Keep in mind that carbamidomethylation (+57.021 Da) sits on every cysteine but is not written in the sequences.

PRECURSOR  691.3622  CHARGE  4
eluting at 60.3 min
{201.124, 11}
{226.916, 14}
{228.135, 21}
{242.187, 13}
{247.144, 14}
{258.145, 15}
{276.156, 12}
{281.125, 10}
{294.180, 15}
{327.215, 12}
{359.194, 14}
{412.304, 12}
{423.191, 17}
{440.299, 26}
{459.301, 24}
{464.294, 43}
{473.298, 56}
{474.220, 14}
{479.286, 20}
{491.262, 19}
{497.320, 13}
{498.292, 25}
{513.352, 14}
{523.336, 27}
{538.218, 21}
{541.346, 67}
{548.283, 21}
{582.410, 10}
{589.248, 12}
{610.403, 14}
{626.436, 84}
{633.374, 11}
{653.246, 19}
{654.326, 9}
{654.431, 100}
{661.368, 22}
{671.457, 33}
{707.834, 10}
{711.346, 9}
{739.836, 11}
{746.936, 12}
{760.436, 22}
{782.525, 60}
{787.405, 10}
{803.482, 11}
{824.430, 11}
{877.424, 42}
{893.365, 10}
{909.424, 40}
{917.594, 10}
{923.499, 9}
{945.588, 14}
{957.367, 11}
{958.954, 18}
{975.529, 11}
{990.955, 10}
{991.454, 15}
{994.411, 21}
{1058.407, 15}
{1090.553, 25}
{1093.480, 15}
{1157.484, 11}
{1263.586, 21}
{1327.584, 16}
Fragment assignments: 276.156 -> y2, 423.191 -> y3, 538.218 -> y4, 653.246 -> y5, 957.367 -> y7, 1058.407 -> y8, 739.836 -> y12++, 909.424 -> y15++, 990.955 -> y16++, 327.215 -> b3, 440.299 -> b4, 541.346 -> b5, 654.431 -> b6, 782.525 -> b7, 945.588 -> b8, 473.298 -> b8++, 258.145 -> y2-H2O, 359.194 -> y3-CH4SO, 474.220 -> y4-CH4SO, 589.248 -> y5-CH4SO, 893.365 -> y7-CH4SO, 994.411 -> y8-CH4SO, 707.834 -> y12-CH4SO++, 877.424 -> y15-CH4SO++, 958.954 -> y16-CH4SO++, 523.336 -> b5-H2O, 464.294 -> b8-H2O++, 412.304 -> a4, 513.352 -> a5, 626.436 -> a6, 917.594 -> a8, 242.187 -> internal-LK, 991.454 -> y16++ isotope
Likeliest peptide: RGILTLKYPIEHGIITNW(kyn)DDM(ox)EK [85%]; else other [15%]
Formula: C123H196N32O38S
Calculated monoisotopic mass: 2761.4109 Da
Explained intensity: 64%
Bond coverage: 13 of 22
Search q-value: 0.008

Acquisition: Enzymatic digestion was performed using trypsin. Note that the data were acquired on Orbitrap Exploris 480 with HCD fragmentation.